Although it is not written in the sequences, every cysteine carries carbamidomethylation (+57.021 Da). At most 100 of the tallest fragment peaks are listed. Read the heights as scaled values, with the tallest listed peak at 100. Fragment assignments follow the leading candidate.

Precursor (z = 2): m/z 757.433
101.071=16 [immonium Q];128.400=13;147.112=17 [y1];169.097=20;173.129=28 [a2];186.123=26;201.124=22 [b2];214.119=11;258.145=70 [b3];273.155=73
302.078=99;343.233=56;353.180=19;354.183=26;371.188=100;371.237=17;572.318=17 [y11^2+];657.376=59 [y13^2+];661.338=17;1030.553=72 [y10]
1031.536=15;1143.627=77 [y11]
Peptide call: TVGIIGEDKVAGQVK
Reliability: 90%
Elemental formula: C66H116N18O22 | Calculated mass: 1512.8512 Da | Intensity explained: 44% | Bonds covered: 5 of 14 | Organism: Liquorilactobacillus hordei | Order not shown by the fragments: T1-V2, G6-V14

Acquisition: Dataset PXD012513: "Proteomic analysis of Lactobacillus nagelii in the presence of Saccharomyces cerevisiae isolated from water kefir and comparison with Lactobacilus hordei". The sample: organism: Liquorilactobacillus hordei; strain: TMW 1.1822; material: whole culture cells; treatment: none (single culture); time: 10 hour; medium: water kefir medium. Protease: trypsin. These are HCD spectra acquired on Q Exactive HF.